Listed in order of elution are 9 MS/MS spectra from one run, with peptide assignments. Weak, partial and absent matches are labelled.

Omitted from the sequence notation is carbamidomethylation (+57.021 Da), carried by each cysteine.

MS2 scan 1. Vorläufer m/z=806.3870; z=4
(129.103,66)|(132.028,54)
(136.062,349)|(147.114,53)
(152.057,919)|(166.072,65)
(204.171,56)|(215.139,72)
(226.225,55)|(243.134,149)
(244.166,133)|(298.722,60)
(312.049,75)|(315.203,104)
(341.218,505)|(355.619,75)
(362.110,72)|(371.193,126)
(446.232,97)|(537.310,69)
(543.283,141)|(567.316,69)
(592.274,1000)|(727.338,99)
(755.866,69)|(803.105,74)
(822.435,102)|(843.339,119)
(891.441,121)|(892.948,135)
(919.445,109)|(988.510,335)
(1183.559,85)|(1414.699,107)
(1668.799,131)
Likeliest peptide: LEQPEEDKYSKPTAPAPSAPPS[Phospho]PSAPEPPK, high
Error: +0.6 ppm
Matched intensity: 54%
Backbone bonds with an ion: 9 of 29
From protein: Protein AF-17 (MLLT6, P55198)
Fragment ions: {"129.103": "y1-H2O", "147.114": "y1", "215.139": "a2", "243.134": "b2", "244.166": "y2", "341.218": "y3", "362.110": "PPS[Phospho] internal", "371.193": "b3", "446.232": "y9-H3PO4++", "543.283": "y11-H3PO4++", "567.316": "y5", "592.274": "y11++", "822.435": "y8", "892.948": "b16++", "988.510": "y10-H3PO4", "1183.559": "y11"}

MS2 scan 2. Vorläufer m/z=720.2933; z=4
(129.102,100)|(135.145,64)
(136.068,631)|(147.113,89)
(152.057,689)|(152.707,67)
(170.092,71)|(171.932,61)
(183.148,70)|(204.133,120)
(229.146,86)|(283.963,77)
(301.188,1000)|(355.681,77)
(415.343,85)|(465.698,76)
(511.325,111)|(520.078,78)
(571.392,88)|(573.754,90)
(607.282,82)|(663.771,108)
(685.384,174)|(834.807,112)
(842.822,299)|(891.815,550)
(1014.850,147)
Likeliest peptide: GRLDSS[Phospho]EMDHSENEDYTM[Oxidation]SSPLPGK, very low; or GRLDS[Phospho]SEMDHSENEDYTM[Oxidation]SSPLPGK, very low; or GRLDSSEMDHS[Phospho]ENEDYTM[Oxidation]SSPLPGK, very low
These differ only in where the modification sits.
From protein: Sister chromatid cohesion protein PDS5 homolog B (PDS5B, Q9NTI5)
Fragment ions under the best match: {"129.102": "y1-H2O", "147.113": "y1", "204.133": "y2", "301.188": "y3", "511.325": "y5", "663.771": "b12-H3PO4++", "685.384": "y7", "842.822": "b15-H3PO4++", "891.815": "b15++", "1014.850": "b17-H2O++"}

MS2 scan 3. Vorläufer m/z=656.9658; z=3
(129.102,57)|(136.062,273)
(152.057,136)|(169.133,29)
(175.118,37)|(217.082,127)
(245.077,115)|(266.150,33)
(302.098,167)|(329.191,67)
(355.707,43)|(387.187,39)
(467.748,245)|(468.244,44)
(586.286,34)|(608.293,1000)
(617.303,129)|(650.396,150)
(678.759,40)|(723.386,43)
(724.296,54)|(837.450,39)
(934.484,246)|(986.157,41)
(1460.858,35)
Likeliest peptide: DEGIQES[Phospho]PVPNGHSLPGR, high
Error: +0.9 ppm
Matched intensity: 32%
Backbone bonds with an ion: 6 of 17
From protein: Paired box protein Pax-5 (PAX5, Q02548)
Fragment ions: {"175.118": "y1", "217.082": "a2", "245.077": "b2", "302.098": "b3", "329.191": "y3", "467.748": "y9++", "723.386": "y7", "934.484": "y9"}

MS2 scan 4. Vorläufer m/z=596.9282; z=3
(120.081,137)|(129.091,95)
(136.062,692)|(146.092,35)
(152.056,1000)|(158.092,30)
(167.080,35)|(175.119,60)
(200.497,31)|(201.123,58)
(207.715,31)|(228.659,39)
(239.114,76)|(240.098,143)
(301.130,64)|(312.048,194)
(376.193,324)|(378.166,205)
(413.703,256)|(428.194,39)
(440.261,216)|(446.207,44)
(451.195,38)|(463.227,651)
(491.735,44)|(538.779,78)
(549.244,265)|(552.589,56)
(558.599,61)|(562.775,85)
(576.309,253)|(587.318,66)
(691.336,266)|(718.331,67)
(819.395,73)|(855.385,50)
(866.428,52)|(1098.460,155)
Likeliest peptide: QQFYHS[Phospho]VQDLSGGSR, very high
Error: -0.0 ppm
Matched intensity: 41%
Backbone bonds with an ion: 6 of 14
From protein: Serine/threonine-protein kinase A-Raf (ARAF, P10398)
Fragment ions: {"120.081": "immonium F", "158.092": "y1-NH3", "175.119": "y1", "201.123": "LS internal", "239.114": "b2-H2O", "240.098": "b2-NH3", "301.130": "YH internal", "376.193": "y4", "463.227": "y5", "549.244": "b4-H2O", "562.775": "y11-H3PO4++", "576.309": "y6", "691.336": "y7", "819.395": "y8"}

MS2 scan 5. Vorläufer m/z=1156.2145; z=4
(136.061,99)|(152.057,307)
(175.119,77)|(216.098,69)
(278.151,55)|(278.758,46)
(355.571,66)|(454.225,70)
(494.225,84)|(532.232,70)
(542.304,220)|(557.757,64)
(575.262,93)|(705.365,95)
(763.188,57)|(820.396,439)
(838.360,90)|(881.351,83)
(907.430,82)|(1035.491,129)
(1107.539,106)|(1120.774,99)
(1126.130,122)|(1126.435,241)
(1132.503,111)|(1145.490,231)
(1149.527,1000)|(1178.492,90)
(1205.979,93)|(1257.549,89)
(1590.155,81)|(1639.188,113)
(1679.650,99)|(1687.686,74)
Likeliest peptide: RQSGLYDSQNPPTVNNCAQDRES[Phospho]PDGS[Phospho]YTEEQSQESEMK, very low; or RQSGLYDSQNPPTVNNCAQDRES[Phospho]PDGSYT[Phospho]EEQSQESEMK, very low; or RQSGLYDSQNPPTVNNCAQDRES[Phospho]PDGSY[Phospho]TEEQSQESEMK, very low; or RQSGLYDSQNPPT[Phospho]VNNCAQDRES[Phospho]PDGSYTEEQSQESEMK, very low
These differ only in where the modification sits.
Fragment ions under the best match: {"216.098": "QS internal", "278.151": "y2", "454.225": "b8++", "494.225": "y4", "542.304": "b5", "575.262": "b10++", "705.365": "b6", "820.396": "b7", "838.360": "y7", "907.430": "b8", "1035.491": "b9", "1132.503": "b10-NH3", "1149.527": "b10", "1257.549": "b22-NH3++", "1679.650": "y28-H2O++"}

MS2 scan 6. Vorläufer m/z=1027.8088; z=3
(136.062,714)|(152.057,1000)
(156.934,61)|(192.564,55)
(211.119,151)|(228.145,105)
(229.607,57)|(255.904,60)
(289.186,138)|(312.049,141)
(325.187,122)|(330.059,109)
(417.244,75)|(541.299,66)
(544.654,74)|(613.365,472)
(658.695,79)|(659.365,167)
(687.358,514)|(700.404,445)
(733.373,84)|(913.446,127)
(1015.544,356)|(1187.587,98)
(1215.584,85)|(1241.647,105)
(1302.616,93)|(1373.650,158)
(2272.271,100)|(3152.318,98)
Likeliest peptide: ARPSQFPEQSSSAQQNGS[Phospho]VSDISPVQAAK, high
Error: -5.0 ppm
Matched intensity: 53%
Backbone bonds with an ion: 11 of 28
From protein: Kinesin-like protein KIF2A (KIF2A, O00139)
Fragment ions: {"211.119": "b2-NH3", "228.145": "b2", "289.186": "y3", "325.187": "PVQ internal", "417.244": "y4", "613.365": "y6", "659.365": "a6", "687.358": "b6", "700.404": "y7", "913.446": "b8", "1015.544": "y10", "1187.587": "a11", "1215.584": "b11", "1302.616": "b12", "1373.650": "b13"}

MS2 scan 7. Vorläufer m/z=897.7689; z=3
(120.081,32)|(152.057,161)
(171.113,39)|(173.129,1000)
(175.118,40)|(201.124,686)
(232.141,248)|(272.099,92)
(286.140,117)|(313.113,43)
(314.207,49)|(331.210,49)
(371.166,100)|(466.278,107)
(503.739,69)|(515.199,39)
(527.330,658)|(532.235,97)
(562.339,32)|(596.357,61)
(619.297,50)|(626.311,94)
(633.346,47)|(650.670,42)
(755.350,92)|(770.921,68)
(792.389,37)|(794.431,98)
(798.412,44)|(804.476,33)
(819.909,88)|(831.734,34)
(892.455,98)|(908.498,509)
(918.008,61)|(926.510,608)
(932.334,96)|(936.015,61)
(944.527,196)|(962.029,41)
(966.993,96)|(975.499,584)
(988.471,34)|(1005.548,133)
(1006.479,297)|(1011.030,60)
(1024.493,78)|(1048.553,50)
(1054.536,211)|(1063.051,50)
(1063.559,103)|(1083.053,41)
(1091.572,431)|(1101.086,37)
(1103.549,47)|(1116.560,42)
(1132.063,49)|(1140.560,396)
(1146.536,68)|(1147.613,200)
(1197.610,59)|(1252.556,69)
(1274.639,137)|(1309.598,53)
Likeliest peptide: SLLGDSAPTLHLNKGT[Phospho]PSQS[Phospho]PVVGR, very high
Error: +0.7 ppm
Matched intensity: 61%
Backbone bonds with an ion: 8 of 24
From protein: Arf-GAP domain and FG repeat-containing protein 1 (AGFG1, P52594)
Fragment ions: {"171.113": "LG internal", "173.129": "a2", "175.118": "y1", "201.124": "b2", "232.141": "y2", "286.140": "LGD internal", "314.207": "b3", "331.210": "y3", "503.739": "y9++", "527.330": "y5", "562.339": "PTLHL internal", "596.357": "y6-H3PO4", "626.311": "b7-H2O", "794.431": "b16-H3PO4++", "819.909": "y15-H3PO4++", "908.498": "y9-H3PO4", "975.499": "y18-H3PO4++", "988.471": "y9-H2O", "1006.479": "y9", "1011.030": "y19-H3PO4++", "1024.493": "y18++", "1054.536": "y20-H3PO4++", "1132.063": "b22-H3PO4++", "1140.560": "y22-H3PO4++", "1146.536": "y11-H3PO4", "1274.639": "y12-H3PO4"}

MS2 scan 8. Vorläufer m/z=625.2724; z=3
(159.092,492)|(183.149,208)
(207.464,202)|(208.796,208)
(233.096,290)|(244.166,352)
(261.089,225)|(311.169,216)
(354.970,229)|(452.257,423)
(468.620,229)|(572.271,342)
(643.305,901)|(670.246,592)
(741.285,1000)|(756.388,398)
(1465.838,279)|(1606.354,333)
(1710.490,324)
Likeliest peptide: EMLWGSSTQLASDGS[Phospho]PK, moderate; or EMLWGSSTQLAS[Phospho]DGSPK, very low
These differ only in where the modification sits.
From protein: Dedicator of cytokinesis protein 11 (DOCK11, Q5JSL3)
Fragment ions under the best match: {"159.092": "immonium W", "233.096": "a2", "244.166": "y2", "261.089": "b2", "572.271": "y6-H3PO4", "643.305": "y7-H3PO4", "670.246": "y6", "741.285": "y7", "756.388": "y8-H3PO4"}

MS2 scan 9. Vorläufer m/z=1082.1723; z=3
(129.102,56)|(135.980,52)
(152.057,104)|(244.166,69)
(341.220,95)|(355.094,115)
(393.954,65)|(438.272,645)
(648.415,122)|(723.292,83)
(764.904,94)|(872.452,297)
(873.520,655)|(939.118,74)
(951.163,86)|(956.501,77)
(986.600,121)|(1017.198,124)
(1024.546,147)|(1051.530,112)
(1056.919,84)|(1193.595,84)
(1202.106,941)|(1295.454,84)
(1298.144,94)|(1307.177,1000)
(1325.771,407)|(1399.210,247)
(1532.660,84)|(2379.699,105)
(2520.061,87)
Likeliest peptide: S[Phospho]LS[Phospho]PSPLGSSAASTALERPSFLSQTGHGVSR, low; or SLS[Phospho]PS[Phospho]PLGSSAASTALERPSFLSQTGHGVSR, very low
These differ only in where the modification sits.
Fragment ions under the best match: {"764.904": "y14++", "1193.595": "y24-NH3++", "1202.106": "y24++", "1298.144": "y26-H2O++", "1307.177": "y26++", "1399.210": "y28++"}

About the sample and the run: Organism: Homo sapiens. Sample conditions: strain: Nalm-6; material: leukaemia cells isolated from co-culture; health: acute lymphoblastic leukaemia; medium: RPMI 1640 with 10% FBS; extract: phosphopeptides (TiO2 enrichment). Digest: trypsin. MS/MS acquired on Q Exactive.